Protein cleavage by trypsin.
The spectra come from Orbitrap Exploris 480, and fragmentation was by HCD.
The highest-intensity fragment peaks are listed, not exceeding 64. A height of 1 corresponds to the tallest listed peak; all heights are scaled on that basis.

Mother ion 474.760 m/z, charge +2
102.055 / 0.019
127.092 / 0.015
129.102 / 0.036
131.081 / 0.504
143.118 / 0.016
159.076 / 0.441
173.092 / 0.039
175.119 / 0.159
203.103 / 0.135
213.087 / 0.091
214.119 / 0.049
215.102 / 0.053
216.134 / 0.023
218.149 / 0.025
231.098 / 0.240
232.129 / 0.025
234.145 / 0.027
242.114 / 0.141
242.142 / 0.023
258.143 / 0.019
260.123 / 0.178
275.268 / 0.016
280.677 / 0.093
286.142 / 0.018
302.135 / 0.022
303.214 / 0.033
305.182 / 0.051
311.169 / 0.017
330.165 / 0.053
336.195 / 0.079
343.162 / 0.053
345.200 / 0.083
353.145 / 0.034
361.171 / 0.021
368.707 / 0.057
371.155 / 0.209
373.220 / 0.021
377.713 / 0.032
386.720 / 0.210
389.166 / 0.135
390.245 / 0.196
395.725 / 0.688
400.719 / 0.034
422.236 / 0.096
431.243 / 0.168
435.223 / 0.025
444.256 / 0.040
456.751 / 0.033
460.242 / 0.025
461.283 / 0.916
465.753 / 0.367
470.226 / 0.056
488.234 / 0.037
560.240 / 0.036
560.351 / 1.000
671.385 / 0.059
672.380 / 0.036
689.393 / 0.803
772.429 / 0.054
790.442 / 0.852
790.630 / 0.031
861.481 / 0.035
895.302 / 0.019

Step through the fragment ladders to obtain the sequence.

Charge 2+ and m/z 474.760 put the neutral mass of the precursor at 947.505 Da.

Here is the y series, read from the C-terminus and starting from water plus a proton (19.018):
y1 175.119: +156.101 = R
y2 303.214: +128.095 = K
y3 390.245: +87.031 = S
y4 461.283: +71.038 = A
y5 560.351: +99.068 = V
y6 689.393: +129.042 = E
y7 790.442: +101.049 = T
y8 861.481: +71.039 = A
Beyond the last y ion, up to the whole peptide (MH+): 87.03 = S

b ladder from the N-terminus, baseline proton = 1.007:
b2 159.076: +158.069 = perhaps A + S, or G + T (order unknown)
b3 260.123: +101.047 = T
b4 389.166: +129.043 = E
b5 488.234: +99.068 = V

The matched sequence, SATEVASKR, has a theoretical mass of 947.504 Da.

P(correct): 99%
Identified fragments: 175.119 y1 | 303.214 y2 | 390.245 y3 | 461.283 y4 | 560.351 y5 | 280.677 y5^2 | 689.393 y6 | 345.200 y6^2 | 790.442 y7 | 395.725 y7^2 | 861.481 y8 | 431.243 y8^2 | 159.076 b2 | 260.123 b3 | 389.166 b4 | 488.234 b5 | 373.220 y3-NH3 | 444.256 y4-NH3 | 671.385 y6-H2O | 336.195 y6-H2O^2 | 772.429 y7-H2O | 386.720 y7-H2O^2 | 422.236 y8-H2O^2 | 242.114 b3-H2O | 371.155 b4-H2O | 470.226 b5-H2O | 131.081 a2 | 232.129 a3 | 361.171 a4 | 460.242 a5 | 465.753 precursor-H2O^2 | 173.092 internal AT | 203.103 internal TE-CO | 213.087 internal TE-H2O | 216.134 internal SK | 231.098 internal TE | 258.143 internal VAS | 302.135 internal ATE | 330.165 internal TEV | 102.055 imm E